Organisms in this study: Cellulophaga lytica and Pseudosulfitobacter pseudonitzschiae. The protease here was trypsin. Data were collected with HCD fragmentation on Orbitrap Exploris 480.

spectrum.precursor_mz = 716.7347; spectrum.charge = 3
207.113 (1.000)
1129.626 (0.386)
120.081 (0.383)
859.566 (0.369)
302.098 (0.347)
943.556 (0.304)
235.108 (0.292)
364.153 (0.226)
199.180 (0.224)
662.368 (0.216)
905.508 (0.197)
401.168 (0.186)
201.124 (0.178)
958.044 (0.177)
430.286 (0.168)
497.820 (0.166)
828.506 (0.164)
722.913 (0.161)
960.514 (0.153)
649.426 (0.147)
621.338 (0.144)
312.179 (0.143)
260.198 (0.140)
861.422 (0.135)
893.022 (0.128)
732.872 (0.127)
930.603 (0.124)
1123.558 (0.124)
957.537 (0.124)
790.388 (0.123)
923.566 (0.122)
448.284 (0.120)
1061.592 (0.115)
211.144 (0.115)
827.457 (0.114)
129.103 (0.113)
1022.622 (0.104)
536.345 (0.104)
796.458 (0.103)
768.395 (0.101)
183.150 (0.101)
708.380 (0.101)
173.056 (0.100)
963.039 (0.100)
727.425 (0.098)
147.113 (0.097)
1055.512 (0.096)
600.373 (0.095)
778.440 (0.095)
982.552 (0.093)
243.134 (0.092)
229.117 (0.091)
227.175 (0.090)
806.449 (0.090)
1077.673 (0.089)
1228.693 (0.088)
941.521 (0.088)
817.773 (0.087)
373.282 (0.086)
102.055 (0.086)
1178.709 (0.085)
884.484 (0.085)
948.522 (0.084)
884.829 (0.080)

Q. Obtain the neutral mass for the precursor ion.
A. Neutral mass: 2147.182 Da; formula: (m/z − 1.00728) × 3.

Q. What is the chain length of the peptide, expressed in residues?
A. 18 residues long.

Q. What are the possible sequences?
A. SFEIVQHETFAPILYLLK - confident

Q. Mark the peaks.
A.
102.055: E immonium
120.081: F immonium
129.103: y1-H2O
147.113: y1
207.113: a2
235.108: b2
260.198: y2
364.153: b3
373.282: y3
430.286: y7^2
536.345: y4
600.373: int. PILYL
649.426: y5
722.913: y12^2
778.440: y13-NH3^2
859.566: y7
893.022: y15^2
930.603: y8
957.537: y16^2
958.044: y16^2 isotope
1077.673: y9
1178.709: y10

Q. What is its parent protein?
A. aldehyde dehydrogenase (NAD(+)) (Celly_1128, F0RFK8, Cellulophaga lytica), residues 396 to 413.

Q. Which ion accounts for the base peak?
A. At m/z 207.113: a2, corresponding to the first 2 residues (SF), charge 1+, minus CO.